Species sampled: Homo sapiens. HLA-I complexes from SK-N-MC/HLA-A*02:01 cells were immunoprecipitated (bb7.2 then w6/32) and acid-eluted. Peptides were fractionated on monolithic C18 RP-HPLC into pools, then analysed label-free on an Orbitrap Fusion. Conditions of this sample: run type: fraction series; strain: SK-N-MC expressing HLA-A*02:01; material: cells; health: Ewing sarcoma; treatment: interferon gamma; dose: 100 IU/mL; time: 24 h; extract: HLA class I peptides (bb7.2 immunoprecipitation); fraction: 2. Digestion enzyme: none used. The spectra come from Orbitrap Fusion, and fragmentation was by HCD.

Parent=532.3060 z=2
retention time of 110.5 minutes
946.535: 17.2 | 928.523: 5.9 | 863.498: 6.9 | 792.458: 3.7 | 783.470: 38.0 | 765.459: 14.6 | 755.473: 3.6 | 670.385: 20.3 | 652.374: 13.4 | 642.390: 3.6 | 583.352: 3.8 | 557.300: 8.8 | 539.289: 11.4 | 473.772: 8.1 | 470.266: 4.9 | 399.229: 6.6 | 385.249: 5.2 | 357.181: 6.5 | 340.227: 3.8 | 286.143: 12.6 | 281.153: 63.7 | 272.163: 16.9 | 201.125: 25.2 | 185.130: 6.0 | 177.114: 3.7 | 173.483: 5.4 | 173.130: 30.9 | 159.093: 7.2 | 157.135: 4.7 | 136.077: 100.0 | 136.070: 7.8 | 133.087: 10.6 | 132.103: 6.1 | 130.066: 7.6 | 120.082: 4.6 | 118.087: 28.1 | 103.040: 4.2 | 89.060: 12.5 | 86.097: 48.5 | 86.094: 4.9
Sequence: SLALGDLIYV
How sure: secure
Alternative assignments: none
Precursor mass error: +1.3 ppm
Matched intensity: 84%
Bond coverage: 7 of 9
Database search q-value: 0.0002
From protein: Endothelin-1 receptor (EDNRA, P25101)
Position in protein: 121-130
Protein's organism: Homo sapiens
Precursor neutral mass: 1062.597 Da
Assigned peaks:
* 136.077 = imm. Y
* 281.153 = y2
* 86.097 = imm. L/I
* 783.470 = b8
* 173.130 = a2
* 118.087 = y1
* 201.125 = b2
* 670.385 = b7
* 946.535 = b9
* 272.163 = b3
* 765.459 = b8-H2O
* 652.374 = b7-H2O
* 286.143 = internal LGD
* 539.289 = b6-H2O
* 557.300 = b6
* 863.498 = y8
* 399.229 = internal LGDL
* 357.181 = internal ALGD
* 185.130 = internal LA
* 928.523 = b9-H2O
* 385.249 = b4
* 157.135 = internal LA-CO
* 792.458 = y7
* 755.473 = a8
* 642.390 = a7